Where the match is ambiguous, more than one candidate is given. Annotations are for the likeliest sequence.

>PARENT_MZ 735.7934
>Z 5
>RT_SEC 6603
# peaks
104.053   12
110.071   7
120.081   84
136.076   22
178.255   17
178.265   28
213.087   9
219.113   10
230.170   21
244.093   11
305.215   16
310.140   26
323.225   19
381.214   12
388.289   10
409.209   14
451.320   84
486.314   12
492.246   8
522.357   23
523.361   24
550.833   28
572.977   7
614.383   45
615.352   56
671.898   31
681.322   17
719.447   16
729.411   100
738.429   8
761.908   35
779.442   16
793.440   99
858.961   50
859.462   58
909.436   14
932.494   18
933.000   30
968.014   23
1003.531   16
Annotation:
451.320	y1 +K(tmtpro)
614.383	y2 +Y
729.411	y3 +D
761.908	y11 2+
486.314	b3 2+ +(tmtpro)-FSK(tmtpro)
550.833	b4 2+ +E
615.352	b5 2+ +E
671.898	b6 2+ +I
793.440	b8 2+ +DQ
858.961	b9 2+ +M
932.494	b10 2+ +F
968.014	b11 2+ +A
1003.531	b12 2+ +A
213.087	int. PD
219.113	int. FA
244.093	int. DQ
310.140	int. PPD
409.209	int. PPDV
104.053	imm M
120.081	imm F
136.076	imm Y
305.215	intact tag
859.462	b9 2+ M+1
933.000	b10 2+ M+1
Call: (tmtpro)-FSK(tmtpro)EEIDQMFAAFPPDVTGNLDYK(tmtpro) (0.99)
Precursor mass error: +4.0 ppm | Matched intensity: 78% | Cleavages seen: 13 of 23 | Neutral mass: 3673.931 Da

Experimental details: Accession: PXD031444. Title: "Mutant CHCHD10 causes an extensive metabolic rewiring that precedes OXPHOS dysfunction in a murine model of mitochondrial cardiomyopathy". The analysed material came from Mus musculus. Sample conditions: material: heart. Proteolysis was carried out with trypsin. Note that the data were acquired on Orbitrap Fusion Lumos with HCD fragmentation.